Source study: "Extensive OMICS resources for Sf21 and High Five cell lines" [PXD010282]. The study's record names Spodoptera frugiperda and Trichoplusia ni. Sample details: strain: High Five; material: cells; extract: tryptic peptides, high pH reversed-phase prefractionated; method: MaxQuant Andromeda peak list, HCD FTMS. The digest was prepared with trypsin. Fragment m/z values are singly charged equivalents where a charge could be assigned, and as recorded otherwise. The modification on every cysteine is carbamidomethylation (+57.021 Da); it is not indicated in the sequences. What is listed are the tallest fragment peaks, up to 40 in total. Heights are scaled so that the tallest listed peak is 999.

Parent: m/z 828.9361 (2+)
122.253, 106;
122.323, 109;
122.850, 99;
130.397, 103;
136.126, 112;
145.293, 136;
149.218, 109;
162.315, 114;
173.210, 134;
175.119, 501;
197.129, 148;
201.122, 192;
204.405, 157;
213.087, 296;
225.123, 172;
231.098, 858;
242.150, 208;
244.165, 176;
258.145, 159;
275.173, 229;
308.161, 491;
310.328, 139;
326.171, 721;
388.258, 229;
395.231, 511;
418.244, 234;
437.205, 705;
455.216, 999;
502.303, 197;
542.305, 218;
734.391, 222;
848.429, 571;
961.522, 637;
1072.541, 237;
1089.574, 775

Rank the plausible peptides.
- [Gln->pyro-Glu]-QITEIQLNTMNIQK: 0.99

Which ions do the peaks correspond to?
197.129 a2, 213.087 int. TE-H2O, 225.123 b2, 231.098 int. TE, 242.150 int. IQ, 258.145 y2-NH3, 275.173 y2, 308.161 b3-H2O, 326.171 b3, 388.258 y3, 437.205 b4-H2O, 455.216 b4, 502.303 y4, 734.391 y6, 848.429 y7, 961.522 y8, 1072.541 y9-NH3, 1089.574 y9